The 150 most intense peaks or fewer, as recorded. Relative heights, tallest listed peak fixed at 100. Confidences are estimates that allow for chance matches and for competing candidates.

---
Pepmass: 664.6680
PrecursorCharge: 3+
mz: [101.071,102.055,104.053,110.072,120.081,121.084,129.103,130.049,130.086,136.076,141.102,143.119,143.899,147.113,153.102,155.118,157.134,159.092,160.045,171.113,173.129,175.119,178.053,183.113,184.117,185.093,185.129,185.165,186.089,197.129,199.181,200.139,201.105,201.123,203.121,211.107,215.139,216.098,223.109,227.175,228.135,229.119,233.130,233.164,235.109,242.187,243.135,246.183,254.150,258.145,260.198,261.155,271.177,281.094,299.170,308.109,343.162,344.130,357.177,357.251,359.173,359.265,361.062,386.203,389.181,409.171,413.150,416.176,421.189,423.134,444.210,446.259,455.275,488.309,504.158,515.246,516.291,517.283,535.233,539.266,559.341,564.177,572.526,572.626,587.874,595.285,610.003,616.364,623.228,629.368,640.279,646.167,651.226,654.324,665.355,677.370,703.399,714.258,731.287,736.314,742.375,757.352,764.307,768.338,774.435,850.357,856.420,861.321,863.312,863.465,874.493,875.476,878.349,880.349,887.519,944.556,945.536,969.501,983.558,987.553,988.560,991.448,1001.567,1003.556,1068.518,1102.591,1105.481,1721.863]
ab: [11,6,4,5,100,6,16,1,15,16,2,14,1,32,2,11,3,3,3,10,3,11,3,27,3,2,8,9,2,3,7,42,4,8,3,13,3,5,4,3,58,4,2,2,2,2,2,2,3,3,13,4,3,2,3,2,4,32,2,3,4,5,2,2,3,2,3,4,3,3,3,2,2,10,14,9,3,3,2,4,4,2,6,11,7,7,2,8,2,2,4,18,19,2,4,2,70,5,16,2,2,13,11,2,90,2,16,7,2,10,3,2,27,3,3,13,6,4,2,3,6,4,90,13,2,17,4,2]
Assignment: LNPMDC(cam)FIGGLASQEVLK [99%]
Mods: carbamidomethylation on C6; Molecular formula: C87H142N22O27S2; Calculated monoisotopic mass: 1990.9856 Da; Error: -1.7 ppm; Explained intensity: 67%; Bond coverage: 12 of 17; Protein match: Ubiquitin-activating enzyme E1, putative (Tb08.26A17.680, Q57XC5); Taxon: Trypanosoma brucei; Observed mass: 1990.982 Da; Residues the ladder does not order: L1-N2, P3-C6
Fragment assignments:
101.071: imm Q
102.055: imm E
104.053: imm M
120.081: imm F
121.084: imm F M+1
129.103: y1-H2O
130.086: y1-NH3
143.119: internal-IG-CO
147.113: y1
157.134: internal-LA-CO
171.113: internal-IG
185.129: internal-LA
200.139: a2
201.123: internal-EV-CO
211.107: b2-NH3
216.098: internal-SQ
228.135: b2
229.119: internal-EV
242.187: y2-H2O
260.198: y2
299.170: internal-GGLA
308.109: internal-C(cam)F
344.130: internal-PMD
357.177: internal-QEV
359.265: y3
416.176: internal-ASQE
421.189: internal-C(cam)FI
423.134: internal-DC(cam)F
444.210: internal-SQEV
488.309: y4
504.158: internal-PMDC(cam)
616.364: y5
651.226: internal-PMDC(cam)F
703.399: y6
714.258: b6-NH3
731.287: b6
764.307: internal-PMDC(cam)FI
774.435: y7
850.357: a7
861.321: b7-NH3
878.349: b7
887.519: y8
983.558: y10-H2O
991.448: b8
1001.567: y10
1105.481: b10

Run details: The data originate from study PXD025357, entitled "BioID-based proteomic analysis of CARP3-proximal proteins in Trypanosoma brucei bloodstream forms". Organism of origin: Trypanosoma brucei. Experimental condition: material: cells; time: bloodstream form. Protein digestion was performed with trypsin. The spectra were recorded on Q Exactive. Fragments with a clear isotope pattern were recalculated as singly charged ions.